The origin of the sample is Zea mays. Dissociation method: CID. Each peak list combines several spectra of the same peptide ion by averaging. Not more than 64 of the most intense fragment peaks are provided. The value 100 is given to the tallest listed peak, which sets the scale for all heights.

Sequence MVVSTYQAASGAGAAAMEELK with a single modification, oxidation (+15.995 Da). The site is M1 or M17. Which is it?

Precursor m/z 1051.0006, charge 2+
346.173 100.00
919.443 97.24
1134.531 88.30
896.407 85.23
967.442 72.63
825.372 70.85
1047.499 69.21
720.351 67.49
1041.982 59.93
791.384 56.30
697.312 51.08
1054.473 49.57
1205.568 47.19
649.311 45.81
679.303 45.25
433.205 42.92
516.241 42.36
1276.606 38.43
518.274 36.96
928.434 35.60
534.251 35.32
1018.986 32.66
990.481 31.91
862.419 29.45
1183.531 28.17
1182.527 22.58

Putting the modification on M1 matches b3 at 346.173, y9 at 919.443 and y12 at 1134.531; putting it on M17 does not. The site is M1, that is, M[Oxidation]VVSTYQAASGAGAAAMEELK.

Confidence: very high, 99%
Explained peaks:
- y4, 518.274
- y5, 649.311
- y6, 720.351
- y7, 791.384
- y8, 862.419
- y9, 919.443
- y10, 990.481
- y11, 1047.499
- y12, 1134.531
- y13, 1205.568
- y14, 1276.606
- b3, 346.173
- b4, 433.205
- b5, 534.251
- b6, 697.312
- b7, 825.372
- b8, 896.407
- b9, 967.442
- b10, 1054.473
- b12, 1182.527
- b5-H2O, 516.241
- b6-H2O, 679.303
- precursor-CH4SO++, 1018.986
- precursor-H2O++, 1041.982
- b12 iso1, 1183.531